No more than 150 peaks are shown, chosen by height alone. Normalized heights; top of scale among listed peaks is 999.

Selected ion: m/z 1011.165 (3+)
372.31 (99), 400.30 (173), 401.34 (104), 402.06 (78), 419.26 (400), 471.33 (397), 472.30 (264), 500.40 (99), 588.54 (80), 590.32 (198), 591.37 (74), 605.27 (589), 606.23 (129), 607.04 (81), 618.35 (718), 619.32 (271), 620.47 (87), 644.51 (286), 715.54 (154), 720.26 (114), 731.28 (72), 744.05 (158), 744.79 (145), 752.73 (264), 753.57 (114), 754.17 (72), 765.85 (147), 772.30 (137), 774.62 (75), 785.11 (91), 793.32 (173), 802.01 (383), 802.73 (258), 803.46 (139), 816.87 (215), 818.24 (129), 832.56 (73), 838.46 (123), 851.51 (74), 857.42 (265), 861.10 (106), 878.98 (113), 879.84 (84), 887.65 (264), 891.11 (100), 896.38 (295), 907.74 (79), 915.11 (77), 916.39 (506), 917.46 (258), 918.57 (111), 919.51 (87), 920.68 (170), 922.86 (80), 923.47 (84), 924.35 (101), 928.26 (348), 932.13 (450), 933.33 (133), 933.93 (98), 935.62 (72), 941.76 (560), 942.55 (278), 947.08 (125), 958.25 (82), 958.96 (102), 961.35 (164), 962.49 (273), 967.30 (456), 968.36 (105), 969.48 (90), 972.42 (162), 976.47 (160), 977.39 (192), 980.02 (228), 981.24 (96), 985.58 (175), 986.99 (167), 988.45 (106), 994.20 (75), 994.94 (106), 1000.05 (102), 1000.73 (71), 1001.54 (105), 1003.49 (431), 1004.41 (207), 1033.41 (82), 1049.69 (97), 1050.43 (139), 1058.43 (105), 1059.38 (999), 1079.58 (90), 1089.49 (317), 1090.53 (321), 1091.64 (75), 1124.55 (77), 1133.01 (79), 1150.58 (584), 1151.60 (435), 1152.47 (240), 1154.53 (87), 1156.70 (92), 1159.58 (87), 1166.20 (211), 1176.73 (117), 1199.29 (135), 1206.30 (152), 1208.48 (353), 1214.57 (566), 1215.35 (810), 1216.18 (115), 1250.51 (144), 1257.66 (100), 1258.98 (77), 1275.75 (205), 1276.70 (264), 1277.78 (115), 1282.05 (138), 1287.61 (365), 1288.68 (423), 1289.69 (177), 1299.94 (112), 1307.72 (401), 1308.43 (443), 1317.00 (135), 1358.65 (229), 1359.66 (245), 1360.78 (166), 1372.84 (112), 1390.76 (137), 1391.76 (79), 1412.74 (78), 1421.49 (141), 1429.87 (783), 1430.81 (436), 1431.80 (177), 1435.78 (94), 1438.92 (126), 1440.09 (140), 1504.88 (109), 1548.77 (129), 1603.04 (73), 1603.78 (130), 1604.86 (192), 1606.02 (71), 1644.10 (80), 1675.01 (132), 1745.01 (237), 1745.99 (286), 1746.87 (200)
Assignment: (tmt)-GIAFPTC(cam)ISVNNVAAHFSPVDADEDR
Probability correct: 99%
Mods: a TMT 6/10/11-plex tag on the N-terminus and carbamidomethylation on C7
Monoisotopic mass: 3030.4708 Da
Cleavages seen: 16 of 25
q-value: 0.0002
Source protein: ERBB-3 BINDING PROTEIN 1 (PAPYR_8289, A0ABQ8UAZ9)
Location: 157-182
Measured neutral mass: 3030.473 Da
Order not fixed by the main ion series: G1-I2, P5-C7, N11-V13, P19-V20, A22-D23, E24-R26
Peak annotations: 372.31 is a2, 400.30 is b2, 419.26 is y3, 471.33 is b3, 605.27 is y5, 606.23 is y5 M+1, 618.35 is b4, 619.32 is b4 M+1, 644.51 is y11^2, 715.54 is y13^2 or b5, 720.26 is y6, 802.01 is b13^2, 878.98 is y16^2, 916.39 is y8, 917.46 is y8 M+1, 928.26 is y17^2, 941.76 is b16^2, 976.47 is b7, 1003.49 is y9, 1004.41 is y9 M+1, 1089.49 is b8, 1150.58 is y10, 1151.60 is y10 M+1, 1156.70 is b20^2, 1176.73 is b9, 1214.57 is b21^2, 1275.75 is b10, 1287.61 is y11, 1358.65 is y12, 1359.66 is y12 M+1, 1603.04 is b13, 1745.01 is b15, 1745.99 is b15 M+1

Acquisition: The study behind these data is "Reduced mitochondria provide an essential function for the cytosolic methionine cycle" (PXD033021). Organism of origin: Paratrimastix pyriformis. Recorded for this sample: material: cells; tmt channels: differential centrifugation subcellular fractions (LOPIT). Digestion protease: trypsin. Which instrument and fragmentation? Orbitrap Fusion and CID. Low-resolution MS/MS; allow 0.5 m/z on fragment masses.